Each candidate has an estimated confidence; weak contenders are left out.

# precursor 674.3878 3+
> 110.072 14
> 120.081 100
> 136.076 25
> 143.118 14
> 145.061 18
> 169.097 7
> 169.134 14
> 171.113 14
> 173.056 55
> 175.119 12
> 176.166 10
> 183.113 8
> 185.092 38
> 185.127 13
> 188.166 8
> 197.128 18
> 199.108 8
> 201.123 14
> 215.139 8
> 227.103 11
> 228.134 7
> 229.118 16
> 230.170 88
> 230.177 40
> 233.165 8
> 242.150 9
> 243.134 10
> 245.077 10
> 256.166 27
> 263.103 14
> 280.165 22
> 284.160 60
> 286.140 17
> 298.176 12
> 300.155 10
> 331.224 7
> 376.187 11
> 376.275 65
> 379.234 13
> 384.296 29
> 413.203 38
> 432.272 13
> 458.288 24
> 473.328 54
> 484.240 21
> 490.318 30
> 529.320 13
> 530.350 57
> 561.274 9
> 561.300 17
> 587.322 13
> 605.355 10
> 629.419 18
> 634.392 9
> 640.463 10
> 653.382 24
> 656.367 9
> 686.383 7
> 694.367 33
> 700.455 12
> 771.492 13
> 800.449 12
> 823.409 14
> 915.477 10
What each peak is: y1+ +K[TMT6plex] at 376.275; y2+ +P at 473.328; y3+ +G at 530.350; y4+ +V at 629.419; y5+ +A at 700.455; y6+ +A at 771.492; b2+ +[Acetyl]-AA at 185.092; b3+ +V at 284.160; b4+ +E at 413.203; b5+ +A at 484.240; a3+ at 256.166; int(AVG) at 228.134; int(VAA) at 242.150; int(PVT-H2O) at 280.165; int(PVT) at 298.176; int(AVE) at 300.155; intact tag at 230.170
Putative peptide: [Acetyl]-AAVEAAAEPVTVVAAVGPK[TMT6plex] (99%)
Modifications: acetylation on the N-terminus and a TMT 6/10/11-plex tag on K19
Backbone bonds with an ion: 10 of 18
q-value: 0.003
From protein: RUN domain-containing protein 1 (RUNDC1, Q96C34)
Protein positions: 2-20
Precursor neutral mass: 2020.142 Da

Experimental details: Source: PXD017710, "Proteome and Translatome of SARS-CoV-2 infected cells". The specimen is from Homo sapiens. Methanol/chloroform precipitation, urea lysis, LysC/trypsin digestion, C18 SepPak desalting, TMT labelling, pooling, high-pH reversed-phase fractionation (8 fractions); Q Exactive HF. Sample conditions: run type: fraction series; material: cells; fraction: 3. Digestion protease: trypsin. MS instrument: Q Exactive HF | fragmentation: HCD.